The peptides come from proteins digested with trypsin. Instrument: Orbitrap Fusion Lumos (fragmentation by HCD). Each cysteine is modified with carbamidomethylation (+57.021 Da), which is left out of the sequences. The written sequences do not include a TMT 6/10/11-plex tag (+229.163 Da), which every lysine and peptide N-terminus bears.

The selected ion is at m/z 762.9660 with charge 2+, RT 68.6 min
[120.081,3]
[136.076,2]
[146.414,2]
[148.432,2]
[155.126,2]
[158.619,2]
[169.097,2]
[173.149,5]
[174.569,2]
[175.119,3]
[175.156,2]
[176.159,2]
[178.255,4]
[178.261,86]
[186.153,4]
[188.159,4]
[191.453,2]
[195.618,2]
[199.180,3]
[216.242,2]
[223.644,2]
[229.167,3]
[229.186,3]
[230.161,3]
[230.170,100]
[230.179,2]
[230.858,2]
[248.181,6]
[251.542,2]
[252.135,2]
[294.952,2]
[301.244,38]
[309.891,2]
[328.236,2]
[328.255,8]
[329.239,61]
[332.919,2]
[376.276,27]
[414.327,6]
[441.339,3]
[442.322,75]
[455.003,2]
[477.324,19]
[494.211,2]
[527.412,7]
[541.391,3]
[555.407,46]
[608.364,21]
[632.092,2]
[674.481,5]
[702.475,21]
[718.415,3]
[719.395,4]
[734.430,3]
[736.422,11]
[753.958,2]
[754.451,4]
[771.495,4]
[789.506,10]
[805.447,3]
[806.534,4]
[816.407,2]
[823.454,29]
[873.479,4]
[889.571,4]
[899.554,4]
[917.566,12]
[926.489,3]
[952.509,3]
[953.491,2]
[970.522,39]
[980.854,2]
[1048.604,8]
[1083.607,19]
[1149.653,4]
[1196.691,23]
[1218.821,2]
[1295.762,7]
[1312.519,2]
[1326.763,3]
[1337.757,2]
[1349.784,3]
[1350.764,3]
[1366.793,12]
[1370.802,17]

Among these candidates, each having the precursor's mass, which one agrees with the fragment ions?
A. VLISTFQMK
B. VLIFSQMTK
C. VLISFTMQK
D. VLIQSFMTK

Pick B, VLIFSQMTK. Matching the b and y ions to the spectrum gives 8 for A, 16 for B, 10 for C and 12 for D.

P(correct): 99%
Explained peaks:
mz,ion
120.08,Imm-F
230.17,cleaved tag
301.24,a1
329.24,b1
376.28,y1
414.33,a2
442.32,b2
477.32,y2
527.41,a3
555.41,b3
608.36,y3
674.48,a4
702.48,b4
718.42,y4-H2O
719.40,y4-NH3
736.42,y4
753.96,p-H2O^2+
754.45,p-NH3^2+
771.50,b5-H2O
789.51,b5
805.45,y5-H2O
823.45,y5
889.57,a6
899.55,b6-H2O
917.57,b6
952.51,y6-H2O
953.49,y6-NH3
970.52,y6
1048.60,b7
1083.61,y7
1149.65,b8
1196.69,y8